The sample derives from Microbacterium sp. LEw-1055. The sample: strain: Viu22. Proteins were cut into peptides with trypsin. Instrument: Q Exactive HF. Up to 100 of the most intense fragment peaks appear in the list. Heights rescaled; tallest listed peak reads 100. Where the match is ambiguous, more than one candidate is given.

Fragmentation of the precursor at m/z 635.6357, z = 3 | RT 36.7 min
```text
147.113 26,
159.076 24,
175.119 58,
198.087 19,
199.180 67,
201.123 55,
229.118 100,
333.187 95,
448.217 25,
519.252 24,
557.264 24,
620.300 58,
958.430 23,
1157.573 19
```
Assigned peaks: 159.076 is int. AS, 175.119 is y1, 198.087 is b3-H2O, 201.123 is int. VT, 229.118 is int. VE, 333.187 is y3, 448.217 is y4, 519.252 is y5, 620.300 is y6, 958.430 is b10
Peptide: GASADVRADDVEVTADGTR
Assignment confidence: probable, 90%
Mods: none; Calculated monoisotopic mass: 1903.8872 Da; Precursor mass error: -1.0 ppm; Explained intensity: 78%; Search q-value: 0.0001